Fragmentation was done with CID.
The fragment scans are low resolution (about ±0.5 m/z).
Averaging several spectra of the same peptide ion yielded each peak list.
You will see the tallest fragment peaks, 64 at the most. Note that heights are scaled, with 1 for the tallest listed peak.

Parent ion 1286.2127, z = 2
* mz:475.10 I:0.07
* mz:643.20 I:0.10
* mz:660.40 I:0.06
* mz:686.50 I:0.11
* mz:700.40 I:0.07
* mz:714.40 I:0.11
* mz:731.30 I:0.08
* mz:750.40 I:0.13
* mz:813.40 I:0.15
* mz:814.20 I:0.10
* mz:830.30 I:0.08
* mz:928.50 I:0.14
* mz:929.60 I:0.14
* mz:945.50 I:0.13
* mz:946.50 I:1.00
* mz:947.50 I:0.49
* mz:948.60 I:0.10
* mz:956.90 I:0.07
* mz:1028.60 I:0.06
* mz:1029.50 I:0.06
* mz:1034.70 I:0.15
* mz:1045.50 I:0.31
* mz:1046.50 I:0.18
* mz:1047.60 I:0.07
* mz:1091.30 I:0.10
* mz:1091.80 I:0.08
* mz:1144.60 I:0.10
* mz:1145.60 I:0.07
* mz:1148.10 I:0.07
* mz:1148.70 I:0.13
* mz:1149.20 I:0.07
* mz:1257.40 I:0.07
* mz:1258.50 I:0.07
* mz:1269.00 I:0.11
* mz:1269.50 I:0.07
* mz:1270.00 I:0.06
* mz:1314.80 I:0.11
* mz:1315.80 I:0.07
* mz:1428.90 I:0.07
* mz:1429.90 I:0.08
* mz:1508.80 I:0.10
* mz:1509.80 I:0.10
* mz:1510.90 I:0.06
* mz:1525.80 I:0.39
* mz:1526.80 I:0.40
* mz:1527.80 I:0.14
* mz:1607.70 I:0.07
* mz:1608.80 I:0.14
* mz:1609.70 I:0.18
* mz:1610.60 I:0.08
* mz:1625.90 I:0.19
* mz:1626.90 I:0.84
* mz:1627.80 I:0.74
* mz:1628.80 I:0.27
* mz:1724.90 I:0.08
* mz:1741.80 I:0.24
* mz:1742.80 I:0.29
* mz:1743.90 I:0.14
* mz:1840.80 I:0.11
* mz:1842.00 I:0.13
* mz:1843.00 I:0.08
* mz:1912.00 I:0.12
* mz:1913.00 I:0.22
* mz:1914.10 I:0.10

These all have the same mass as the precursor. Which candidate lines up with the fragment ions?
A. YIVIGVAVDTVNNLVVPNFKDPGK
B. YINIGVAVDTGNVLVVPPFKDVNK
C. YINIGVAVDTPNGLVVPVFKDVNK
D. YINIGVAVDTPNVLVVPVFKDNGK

YINIGVAVDTPNGLVVPVFKDVNK, listed as C. Matches among the b and y ions: 2 for A, 20 for B, 24 for C and 18 for D.

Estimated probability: 99%
Peak assignments: 475.10 = y4, 643.20 = b6-NH3, 660.40 = b6, 714.40 = b7-NH3, 731.30 = b7, 750.40 = y6, 813.40 = b8-NH3, 928.50 = b9-NH3 or y8-H2O, 945.50 = b9, 946.50 = y8, 947.50 = y8 13C, 1029.50 = b10-NH3, 1034.70 = y20^2+, 1045.50 = y9, 1046.50 = b10, 1047.60 = b10 13C, 1091.30 = y21^2+, 1144.60 = y10, 1145.60 = y10 13C, 1148.10 = y22^2+, 1314.80 = y12, 1315.80 = y12 13C, 1428.90 = y13, 1429.90 = y13 13C, 1508.80 = b15-H2O or y14-NH3, 1525.80 = y14, 1526.80 = b15, 1527.80 = b15 13C, 1608.80 = b16-NH3, 1625.90 = b16, 1626.90 = y15, 1627.80 = y15 13C, 1724.90 = y16-NH3, 1741.80 = y16, 1742.80 = y16 13C, 1912.00 = y18